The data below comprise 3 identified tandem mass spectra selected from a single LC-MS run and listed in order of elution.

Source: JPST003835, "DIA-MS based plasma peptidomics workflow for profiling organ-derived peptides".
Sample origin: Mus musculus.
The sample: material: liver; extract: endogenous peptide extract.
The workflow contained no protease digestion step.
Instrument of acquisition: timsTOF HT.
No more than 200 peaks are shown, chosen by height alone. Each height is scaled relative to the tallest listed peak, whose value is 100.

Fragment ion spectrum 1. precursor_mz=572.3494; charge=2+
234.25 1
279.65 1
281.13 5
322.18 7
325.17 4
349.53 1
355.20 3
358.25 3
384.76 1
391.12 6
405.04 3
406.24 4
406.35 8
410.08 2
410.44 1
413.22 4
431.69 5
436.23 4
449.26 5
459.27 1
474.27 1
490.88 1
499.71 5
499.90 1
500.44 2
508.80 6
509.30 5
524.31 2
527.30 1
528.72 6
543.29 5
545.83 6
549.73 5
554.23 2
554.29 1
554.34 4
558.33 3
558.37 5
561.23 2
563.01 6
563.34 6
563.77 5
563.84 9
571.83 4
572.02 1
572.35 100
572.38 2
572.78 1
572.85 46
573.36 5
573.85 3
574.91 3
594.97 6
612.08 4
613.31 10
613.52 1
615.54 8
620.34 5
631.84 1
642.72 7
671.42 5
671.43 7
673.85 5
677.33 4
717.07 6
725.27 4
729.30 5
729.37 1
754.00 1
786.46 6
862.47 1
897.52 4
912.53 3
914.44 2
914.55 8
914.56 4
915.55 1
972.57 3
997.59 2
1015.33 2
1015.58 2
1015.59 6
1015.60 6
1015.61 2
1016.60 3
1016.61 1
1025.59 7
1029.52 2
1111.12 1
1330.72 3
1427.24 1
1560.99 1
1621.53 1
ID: KTKDIVNGLR 99%
Protein match: F-actin-capping protein subunit beta (Capzb, P47757)
Assignments: y_4 (459.27), y_5 (558.33), y_6 (671.42), y_7 (786.46), y_8 (914.55), y_9 (1015.59), b_3 (358.25), y_8-17 (897.52), y_8-17^2 (449.26), y_9-18 (997.59), p-18^2 (563.34), p-17^2 (563.84), p^2 (572.35), p^2 M+1 (572.85), y_8 M+1 (915.55), y_9 M+1 (1016.60)

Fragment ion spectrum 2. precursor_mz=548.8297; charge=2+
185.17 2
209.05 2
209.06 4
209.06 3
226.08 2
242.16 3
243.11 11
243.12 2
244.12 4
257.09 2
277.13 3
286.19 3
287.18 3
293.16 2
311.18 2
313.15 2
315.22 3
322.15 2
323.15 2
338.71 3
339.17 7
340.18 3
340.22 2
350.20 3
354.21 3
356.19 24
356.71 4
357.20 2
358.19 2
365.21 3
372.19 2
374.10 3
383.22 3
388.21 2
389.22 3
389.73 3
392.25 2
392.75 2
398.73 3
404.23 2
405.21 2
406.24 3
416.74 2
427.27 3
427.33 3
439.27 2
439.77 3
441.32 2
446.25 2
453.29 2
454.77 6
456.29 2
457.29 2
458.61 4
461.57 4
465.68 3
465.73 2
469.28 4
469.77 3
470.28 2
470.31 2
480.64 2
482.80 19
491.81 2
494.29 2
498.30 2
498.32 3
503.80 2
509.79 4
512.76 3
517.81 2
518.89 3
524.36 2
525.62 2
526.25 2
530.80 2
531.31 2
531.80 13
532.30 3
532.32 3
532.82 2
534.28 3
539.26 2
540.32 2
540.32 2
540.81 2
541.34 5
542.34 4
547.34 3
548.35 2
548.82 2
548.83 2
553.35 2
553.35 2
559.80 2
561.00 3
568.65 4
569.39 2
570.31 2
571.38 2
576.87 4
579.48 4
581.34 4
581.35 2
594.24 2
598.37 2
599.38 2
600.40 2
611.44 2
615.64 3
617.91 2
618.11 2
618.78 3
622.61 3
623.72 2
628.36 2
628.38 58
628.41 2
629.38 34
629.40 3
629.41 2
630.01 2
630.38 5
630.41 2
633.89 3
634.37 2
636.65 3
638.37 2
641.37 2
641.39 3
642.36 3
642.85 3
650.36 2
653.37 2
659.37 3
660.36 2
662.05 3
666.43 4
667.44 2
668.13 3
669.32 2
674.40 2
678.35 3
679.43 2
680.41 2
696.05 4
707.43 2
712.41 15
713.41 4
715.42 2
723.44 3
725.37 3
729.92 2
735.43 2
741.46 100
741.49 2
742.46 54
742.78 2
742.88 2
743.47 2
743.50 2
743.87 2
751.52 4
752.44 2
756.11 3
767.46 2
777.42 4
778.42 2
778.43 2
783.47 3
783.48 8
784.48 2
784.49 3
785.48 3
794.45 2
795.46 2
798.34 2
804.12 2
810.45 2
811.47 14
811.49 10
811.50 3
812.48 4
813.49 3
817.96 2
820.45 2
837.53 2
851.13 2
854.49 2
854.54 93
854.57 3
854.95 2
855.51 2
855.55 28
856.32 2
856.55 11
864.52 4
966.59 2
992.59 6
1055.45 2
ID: NQLISRVPLG 99%
Protein match: Amine oxidase [flavin-containing] B (Maob, Q8BW75)
Assignments: y_5 (541.34), y_6 (628.38), y_7 (741.46), y_8 (854.54), y_9^2 (491.81), b_2 (243.11), b_3 (356.19), b_4 (469.28), b_6 (712.41), b_6^2 (356.71), b_7 (811.47), b_7^2 (406.24), b_8^2 (454.77), y_7-18 (723.44), y_8-17 (837.53), y_9-18^2 (482.80), b_2-17 (226.08), b_3-17 (339.17), b_7-17 (794.45), b_8-17^2 (446.25), a_7 (783.48), p-17^2 (540.32), p^2 (548.83), internal ISRV (456.29), internal LISR (470.31), b_2 M+1 (244.12), b_4 M+1 (470.28), p-17^2 M+1 (540.81), y_6 M+1 (629.38), b_6 M+1 (713.41), y_7 M+1 (742.46), y_7 M+2 (743.47), b_7 M+1 (812.48), b_7 M+2 (813.49)

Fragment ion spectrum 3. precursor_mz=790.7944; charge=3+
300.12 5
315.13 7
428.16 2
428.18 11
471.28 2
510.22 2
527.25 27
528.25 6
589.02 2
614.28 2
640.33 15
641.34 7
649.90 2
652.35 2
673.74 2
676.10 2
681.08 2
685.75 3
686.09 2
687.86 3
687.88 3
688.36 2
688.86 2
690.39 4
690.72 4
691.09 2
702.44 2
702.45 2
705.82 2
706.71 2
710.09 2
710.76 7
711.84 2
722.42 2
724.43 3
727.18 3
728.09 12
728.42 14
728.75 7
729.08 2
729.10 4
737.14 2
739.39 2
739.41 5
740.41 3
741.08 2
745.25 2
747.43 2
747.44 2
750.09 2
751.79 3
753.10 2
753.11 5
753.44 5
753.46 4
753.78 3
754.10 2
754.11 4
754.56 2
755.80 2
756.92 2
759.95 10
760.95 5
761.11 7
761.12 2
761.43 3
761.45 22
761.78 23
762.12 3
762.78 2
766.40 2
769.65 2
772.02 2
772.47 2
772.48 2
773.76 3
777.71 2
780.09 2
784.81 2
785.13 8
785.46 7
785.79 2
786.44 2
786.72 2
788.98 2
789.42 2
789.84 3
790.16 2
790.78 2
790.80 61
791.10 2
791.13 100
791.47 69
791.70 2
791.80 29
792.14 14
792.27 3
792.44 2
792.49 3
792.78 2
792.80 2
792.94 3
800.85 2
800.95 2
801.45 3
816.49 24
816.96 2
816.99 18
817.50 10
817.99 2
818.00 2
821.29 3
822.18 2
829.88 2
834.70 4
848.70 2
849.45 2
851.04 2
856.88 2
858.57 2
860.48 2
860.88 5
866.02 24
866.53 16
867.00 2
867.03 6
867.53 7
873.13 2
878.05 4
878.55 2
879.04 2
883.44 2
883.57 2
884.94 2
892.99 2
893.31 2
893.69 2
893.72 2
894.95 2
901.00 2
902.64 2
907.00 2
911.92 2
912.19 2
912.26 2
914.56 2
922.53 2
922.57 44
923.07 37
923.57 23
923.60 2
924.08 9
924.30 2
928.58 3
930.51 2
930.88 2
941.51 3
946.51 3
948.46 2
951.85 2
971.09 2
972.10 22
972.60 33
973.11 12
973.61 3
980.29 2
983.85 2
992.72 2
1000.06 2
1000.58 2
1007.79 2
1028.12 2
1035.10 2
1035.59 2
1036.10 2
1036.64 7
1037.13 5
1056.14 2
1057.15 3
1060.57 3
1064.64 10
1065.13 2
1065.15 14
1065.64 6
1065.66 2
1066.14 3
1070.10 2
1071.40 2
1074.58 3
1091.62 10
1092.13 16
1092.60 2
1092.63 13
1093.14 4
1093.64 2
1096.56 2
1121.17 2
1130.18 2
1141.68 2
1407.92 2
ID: (+42.01)-AEGQVLVLDGRGHLLGRLAAIVA 99%
Protein match: Large ribosomal subunit protein uL13 (Rpl13a, P19253)
Assignments: y_9 (883.57), y_14^2 (702.44), y_15^2 (759.95), y_16^2 (816.49), y_17^2 (866.02), y_18^2 (922.57), y_19^2 (972.10), y_20^3 (691.09), y_21^2 (1064.64), y_22^3 (753.11), b_3 (300.12), b_4 (428.18), b_5 (527.25), b_6 (640.33), b_7 (739.39), b_13^2 (687.86), b_15^2 (800.95), b_20^2 (1035.10), b_21^2 (1091.62), y_8-17 (753.46), y_21-17^2 (1056.14), b_5-17 (510.22), b_15-17^2 (792.44), p-17^3 (785.13), p^3 (790.80), internal EGQ (315.13), b_5 M+1 (528.25), b_6 M+1 (641.34), b_13^2 M+1 (688.36), b_13^2 M+2 (688.86), y_22^3 M+1 (753.44), y_22^3 M+2 (753.78), y_22^3 M+3 (754.11), p-17^3 M+1 (785.46), p-17^3 M+2 (785.79), p^3 M+1 (791.13), p^3 M+2 (791.47), p^3 M+3 (791.80), b_15^2 M+1 (801.45), y_16^2 M+1 (816.99), y_16^2 M+2 (817.50), y_16^2 M+3 (818.00), y_17^2 M+1 (866.53), y_17^2 M+2 (867.03), y_17^2 M+3 (867.53), y_18^2 M+1 (923.07), y_18^2 M+2 (923.57), y_18^2 M+3 (924.08), y_19^2 M+1 (972.60), y_19^2 M+2 (973.11), y_19^2 M+3 (973.61), b_20^2 M+1 (1035.59), b_20^2 M+2 (1036.10), y_21^2 M+1 (1065.15), y_21^2 M+2 (1065.64), y_21^2 M+3 (1066.14), b_21^2 M+1 (1092.13), b_21^2 M+2 (1092.63), b_21^2 M+3 (1093.14)